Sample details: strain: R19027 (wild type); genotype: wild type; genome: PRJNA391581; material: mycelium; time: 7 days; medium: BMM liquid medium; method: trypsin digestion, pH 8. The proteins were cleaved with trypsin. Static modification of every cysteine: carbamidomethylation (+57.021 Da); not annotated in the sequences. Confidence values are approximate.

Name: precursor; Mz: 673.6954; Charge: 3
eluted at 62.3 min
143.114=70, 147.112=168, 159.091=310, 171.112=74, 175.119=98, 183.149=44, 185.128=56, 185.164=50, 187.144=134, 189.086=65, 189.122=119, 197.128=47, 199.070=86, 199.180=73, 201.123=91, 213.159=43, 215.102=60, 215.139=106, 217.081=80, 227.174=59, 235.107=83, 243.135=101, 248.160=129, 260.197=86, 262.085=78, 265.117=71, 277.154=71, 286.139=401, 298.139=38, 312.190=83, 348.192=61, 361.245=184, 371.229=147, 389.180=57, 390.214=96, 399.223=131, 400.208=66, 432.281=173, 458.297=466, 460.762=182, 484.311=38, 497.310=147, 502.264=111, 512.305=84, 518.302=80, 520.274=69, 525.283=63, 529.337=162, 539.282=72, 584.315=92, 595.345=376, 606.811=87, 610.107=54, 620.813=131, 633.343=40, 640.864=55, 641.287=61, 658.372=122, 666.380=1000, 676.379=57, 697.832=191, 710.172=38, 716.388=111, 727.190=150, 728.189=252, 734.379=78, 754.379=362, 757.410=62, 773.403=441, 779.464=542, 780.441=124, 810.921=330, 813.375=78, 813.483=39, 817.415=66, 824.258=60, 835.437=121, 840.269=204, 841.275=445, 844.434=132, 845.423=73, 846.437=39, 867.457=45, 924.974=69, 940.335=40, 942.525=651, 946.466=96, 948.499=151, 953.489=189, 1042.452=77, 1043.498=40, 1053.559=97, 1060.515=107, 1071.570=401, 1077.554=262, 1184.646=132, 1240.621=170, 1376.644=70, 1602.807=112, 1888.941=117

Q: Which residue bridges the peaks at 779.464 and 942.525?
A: Difference 163.061, in line with tyrosine (Y) (residue mass 163.063).

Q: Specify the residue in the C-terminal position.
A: Lysine, K.

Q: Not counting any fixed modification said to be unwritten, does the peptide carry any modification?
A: No.

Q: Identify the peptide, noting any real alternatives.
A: KGGFKDTTLEYLAYATLK, 99%

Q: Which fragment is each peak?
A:
- 147.11: y1
- 260.20: y2
- 348.19: internal YLA
- 361.25: y3
- 390.21: b4
- 432.28: y4
- 518.30: b5
- 539.28: b10^2+
- 584.32: y10-NH3^2+
- 595.35: y5
- 620.81: b11^2+
- 633.34: b6
- 666.38: y6
- 734.38: b7
- 779.46: y7
- 817.42: b8-H2O
- 835.44: b8
- 942.53: y8
- 1053.56: y9-H2O
- 1071.57: y9
- 1077.55: b10
- 1184.65: y10
- 1240.62: b11

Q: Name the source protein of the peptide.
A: 3-ketoacyl-CoA thiolase (SMACR_07268, A0A8S8ZS70), residues 45 to 62.

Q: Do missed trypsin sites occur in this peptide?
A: The chain stayed uncut after K1 and K5, which makes 2.

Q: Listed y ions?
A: y1, y2, y3, y4, y5, y6, y7, y8, y9 and y10.

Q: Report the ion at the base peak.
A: The ion at m/z 666.380 is y6, corresponding to the last 6 residues (AYATLK), charge 1+.